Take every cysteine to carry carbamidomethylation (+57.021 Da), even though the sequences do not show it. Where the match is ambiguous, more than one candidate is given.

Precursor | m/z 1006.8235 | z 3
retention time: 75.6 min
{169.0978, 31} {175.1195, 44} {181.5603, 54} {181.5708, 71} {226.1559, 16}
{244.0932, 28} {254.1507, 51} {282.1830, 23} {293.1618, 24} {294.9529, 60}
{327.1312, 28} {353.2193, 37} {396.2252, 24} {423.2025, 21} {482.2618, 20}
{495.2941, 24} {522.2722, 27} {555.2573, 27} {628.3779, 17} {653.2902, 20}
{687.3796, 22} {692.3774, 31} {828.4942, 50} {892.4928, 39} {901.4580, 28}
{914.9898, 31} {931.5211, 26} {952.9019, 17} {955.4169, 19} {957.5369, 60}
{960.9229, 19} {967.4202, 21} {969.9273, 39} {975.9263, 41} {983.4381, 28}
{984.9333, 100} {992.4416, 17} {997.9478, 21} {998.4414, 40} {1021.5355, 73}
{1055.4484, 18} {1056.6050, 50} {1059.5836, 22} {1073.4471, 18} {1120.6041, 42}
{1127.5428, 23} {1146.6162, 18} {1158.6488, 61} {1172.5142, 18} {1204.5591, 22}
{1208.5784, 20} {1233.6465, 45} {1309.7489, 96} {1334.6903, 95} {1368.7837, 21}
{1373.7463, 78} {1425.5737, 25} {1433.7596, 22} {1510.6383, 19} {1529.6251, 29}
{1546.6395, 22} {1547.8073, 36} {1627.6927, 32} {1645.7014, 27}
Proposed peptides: {"ENTEGEFSGLEHESVPGVVESLK(ac)VM(ox)TR": "probable, 90%"}
Modifications: acetylation on K23 and oxidation on M25 | Calculated mass: 3017.4288 Da | Error: +6.6 ppm | Explained intensity: 40% | Bonds covered: 10 of 26 | Order not fixed by the main ion series: E1-N2, T3-S14, P16-V18, S21-L22, M25-T26
Peak identities:
{169.0978, 31} [n/a] {175.1195, 44} [y1] {181.5603, 54} [n/a] {181.5708, 71} [n/a] {226.1559, 16} [n/a]
{244.0932, 28} [b2] {254.1507, 51} [internal-VPG] {282.1830, 23} [n/a] {293.1618, 24} [n/a] {294.9529, 60} [n/a]
{327.1312, 28} [b3-H2O] {353.2193, 37} [internal-VPGV] {396.2252, 24} [n/a] {423.2025, 21} [y3] {482.2618, 20} [internal-PGVVE]
{495.2941, 24} [n/a] {522.2722, 27} [y4] {555.2573, 27} [n/a] {628.3779, 17} [y5-CH4SO] {653.2902, 20} [n/a]
{687.3796, 22} [y12^2] {692.3774, 31} [y5] {828.4942, 50} [y7-CH4SO] {892.4928, 39} [y7] {901.4580, 28} [n/a]
{914.9898, 31} [n/a] {931.5211, 26} [n/a] {952.9019, 17} [n/a] {955.4169, 19} [n/a] {957.5369, 60} [y8-CH4SO]
{960.9229, 19} [n/a] {967.4202, 21} [n/a] {969.9273, 39} [n/a] {975.9263, 41} [n/a] {983.4381, 28} [n/a]
{984.9333, 100} [n/a] {992.4416, 17} [n/a] {997.9478, 21} [n/a] {998.4414, 40} [n/a] {1021.5355, 73} [y8]
{1055.4484, 18} [n/a] {1056.6050, 50} [y9-CH4SO] {1059.5836, 22} [n/a] {1073.4471, 18} [n/a] {1120.6041, 42} [y9]
{1127.5428, 23} [n/a] {1146.6162, 18} [n/a] {1158.6488, 61} [n/a] {1172.5142, 18} [n/a] {1204.5591, 22} [n/a]
{1208.5784, 20} [n/a] {1233.6465, 45} [n/a] {1309.7489, 96} [y12-CH4SO] {1334.6903, 95} [n/a] {1368.7837, 21} [n/a]
{1373.7463, 78} [y12] {1425.5737, 25} [n/a] {1433.7596, 22} [n/a] {1510.6383, 19} [n/a] {1529.6251, 29} [n/a]
{1546.6395, 22} [b14] {1547.8073, 36} [n/a] {1627.6927, 32} [b15-H2O] {1645.7014, 27} [b15]

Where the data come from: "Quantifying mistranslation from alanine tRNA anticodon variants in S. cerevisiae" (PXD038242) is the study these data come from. Source organism: Saccharomyces cerevisiae. Conditions of this sample: material: cells; medium: medium lacking leucine and uracil. Protease used: trypsin. Which instrument and fragmentation? Orbitrap Eclipse and HCD.